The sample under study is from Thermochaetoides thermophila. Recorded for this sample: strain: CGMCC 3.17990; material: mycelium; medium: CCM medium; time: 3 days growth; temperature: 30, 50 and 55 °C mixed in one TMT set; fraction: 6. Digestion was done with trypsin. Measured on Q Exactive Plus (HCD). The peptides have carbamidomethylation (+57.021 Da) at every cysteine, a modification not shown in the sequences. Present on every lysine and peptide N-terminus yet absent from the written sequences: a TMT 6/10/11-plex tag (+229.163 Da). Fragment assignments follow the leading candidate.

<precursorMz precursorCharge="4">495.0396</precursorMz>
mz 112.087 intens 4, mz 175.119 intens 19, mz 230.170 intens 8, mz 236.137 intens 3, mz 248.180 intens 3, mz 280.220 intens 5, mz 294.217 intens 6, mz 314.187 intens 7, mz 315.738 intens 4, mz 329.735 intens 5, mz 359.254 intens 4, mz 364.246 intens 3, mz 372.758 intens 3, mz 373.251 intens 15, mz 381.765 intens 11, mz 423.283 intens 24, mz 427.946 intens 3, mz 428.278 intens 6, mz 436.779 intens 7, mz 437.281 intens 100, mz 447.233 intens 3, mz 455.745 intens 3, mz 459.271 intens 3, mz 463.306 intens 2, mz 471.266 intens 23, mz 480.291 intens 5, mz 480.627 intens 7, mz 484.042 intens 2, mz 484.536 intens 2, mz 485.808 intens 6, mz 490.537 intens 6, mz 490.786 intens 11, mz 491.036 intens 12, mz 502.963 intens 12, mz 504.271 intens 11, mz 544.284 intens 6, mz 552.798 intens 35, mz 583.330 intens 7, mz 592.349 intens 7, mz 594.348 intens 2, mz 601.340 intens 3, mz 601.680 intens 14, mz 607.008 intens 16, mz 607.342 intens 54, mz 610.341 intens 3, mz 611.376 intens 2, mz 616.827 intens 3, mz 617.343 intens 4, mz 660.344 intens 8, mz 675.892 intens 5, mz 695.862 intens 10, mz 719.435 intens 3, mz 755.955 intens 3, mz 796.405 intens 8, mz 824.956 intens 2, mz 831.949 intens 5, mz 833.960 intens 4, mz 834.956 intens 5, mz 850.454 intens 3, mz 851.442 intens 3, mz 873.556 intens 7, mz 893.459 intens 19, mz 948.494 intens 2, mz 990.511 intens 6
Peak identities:
175.12: y1 +R
471.27: y4 +PAQ
236.14: y4^2+
314.19: y5^2+ +R
455.75: y8^2+ +PGE
504.27: y9^2+ +P
552.80: y10^2+ +P
616.83: y11^2+ +Q
660.34: y12^2+ +S
695.86: y13^2+ +A
294.22: b1^2+ +K
329.74: b2^2+ +A
373.25: b3^2+ +S
873.56: b4 +Q
437.28: b4^2+
485.81: b5^2+ +P
611.38: b8^2+ +PPG
675.89: b9^2+ +E
502.96: b10^3+ +R
601.68: b13^3+ +PAQ
610.34: y5-NH3
796.41: y7-NH3
893.46: y8-NH3
447.23: y8-NH3^2+
990.51: y9-NH3
544.28: y10-NH3^2+
364.25: b3-H2O^2+
428.28: b4-H2O^2+
490.54: precursor-H2O^4+
490.79: precursor-NH3^4+
112.09: imm R-NH3
230.17: whole tag
491.04: precursor-NH3^4+ isotope
Plausible peptides:
1) KASQPPPGERPAQR (prob. 99%)
PTMs: only the fixed ones
Molecular formula: C80[13C]8H147N25[15N]2O24
Calculated mass: 1976.1321 Da
Error: -1.4 ppm
Share of listed intensity explained: 65%
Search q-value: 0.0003
Source protein: Nucleoporin NIC96 (NIC96, G0S024)
Residues: 333-346
Species: Chaetomium thermophilum
Precursor neutral mass: 1976.129 Da